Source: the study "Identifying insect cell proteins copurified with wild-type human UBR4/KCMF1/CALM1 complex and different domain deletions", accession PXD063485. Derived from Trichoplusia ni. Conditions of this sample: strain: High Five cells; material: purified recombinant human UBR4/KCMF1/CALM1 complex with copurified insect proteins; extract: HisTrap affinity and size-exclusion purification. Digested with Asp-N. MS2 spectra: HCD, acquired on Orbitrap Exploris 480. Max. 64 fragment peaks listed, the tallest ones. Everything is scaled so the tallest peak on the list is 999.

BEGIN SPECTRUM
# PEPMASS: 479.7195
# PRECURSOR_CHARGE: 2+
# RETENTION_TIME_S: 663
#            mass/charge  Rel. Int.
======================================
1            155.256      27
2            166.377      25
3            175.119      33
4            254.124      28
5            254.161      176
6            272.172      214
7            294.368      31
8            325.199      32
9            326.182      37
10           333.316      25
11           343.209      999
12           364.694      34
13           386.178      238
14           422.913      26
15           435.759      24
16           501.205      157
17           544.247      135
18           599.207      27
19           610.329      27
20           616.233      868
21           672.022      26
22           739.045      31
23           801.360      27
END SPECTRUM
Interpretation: DDNRDPRA (very likely)
PTMs: none
Monoisotopic mass: 957.4264 Da
Precursor error: -2.1 ppm
Bonds covered: 3 of 7
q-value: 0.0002
Protein's organism: Trichoplusia ni
Explained peaks: 343.209: y3, 364.694: y6²⁺, 501.205: b4, 616.233: b5, 325.199: y3-H2O, 326.182: y3-NH3, 599.207: b5-NH3, 254.161: PR internal, 386.178: DNR internal